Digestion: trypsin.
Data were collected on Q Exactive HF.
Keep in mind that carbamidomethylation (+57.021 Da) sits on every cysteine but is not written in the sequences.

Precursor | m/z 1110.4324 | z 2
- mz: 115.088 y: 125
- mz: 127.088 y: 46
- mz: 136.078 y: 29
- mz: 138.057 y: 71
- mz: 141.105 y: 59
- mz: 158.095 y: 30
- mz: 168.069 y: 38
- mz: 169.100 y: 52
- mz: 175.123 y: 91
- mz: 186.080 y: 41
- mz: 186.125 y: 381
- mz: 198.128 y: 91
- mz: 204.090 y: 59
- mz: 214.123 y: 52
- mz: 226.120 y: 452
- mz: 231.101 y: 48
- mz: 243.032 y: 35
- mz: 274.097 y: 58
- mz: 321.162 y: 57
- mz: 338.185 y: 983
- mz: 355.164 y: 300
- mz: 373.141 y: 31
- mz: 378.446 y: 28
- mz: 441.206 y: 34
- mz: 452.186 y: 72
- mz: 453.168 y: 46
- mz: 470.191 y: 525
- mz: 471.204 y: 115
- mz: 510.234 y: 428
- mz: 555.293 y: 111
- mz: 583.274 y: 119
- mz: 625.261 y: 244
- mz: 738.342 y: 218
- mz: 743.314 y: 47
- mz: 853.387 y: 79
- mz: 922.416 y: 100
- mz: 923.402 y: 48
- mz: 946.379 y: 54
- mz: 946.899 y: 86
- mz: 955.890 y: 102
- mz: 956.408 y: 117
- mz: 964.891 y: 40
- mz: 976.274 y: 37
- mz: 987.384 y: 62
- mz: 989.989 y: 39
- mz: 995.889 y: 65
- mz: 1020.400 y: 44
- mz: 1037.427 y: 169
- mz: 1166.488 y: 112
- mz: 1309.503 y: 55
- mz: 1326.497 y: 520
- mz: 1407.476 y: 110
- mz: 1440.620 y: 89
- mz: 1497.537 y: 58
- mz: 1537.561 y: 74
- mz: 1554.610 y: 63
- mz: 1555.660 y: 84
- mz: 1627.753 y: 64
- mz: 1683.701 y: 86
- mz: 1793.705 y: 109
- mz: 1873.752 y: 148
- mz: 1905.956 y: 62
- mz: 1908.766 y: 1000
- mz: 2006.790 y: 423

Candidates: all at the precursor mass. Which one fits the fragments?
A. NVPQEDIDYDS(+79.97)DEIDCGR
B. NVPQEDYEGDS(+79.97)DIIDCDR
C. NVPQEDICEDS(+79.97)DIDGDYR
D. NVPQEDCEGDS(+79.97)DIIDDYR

C

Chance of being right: 99%
Fragment ions:
1908.766	y16-H3PO4
338.185	y2
470.191	int PQED
1326.497	y11-H3PO4
226.120	int PQ
510.234	y4
186.125	a2
355.164	int PQE
625.261	y5
738.342	y6
1037.427	y9-H3PO4
583.274	int PQEDI
956.408	b8
175.123	y1
853.387	y7
1537.561	y12
1554.610	y13-H3PO4
321.162	y2-NH3
214.123	b2
158.095	y1-NH3
136.078	Y immonium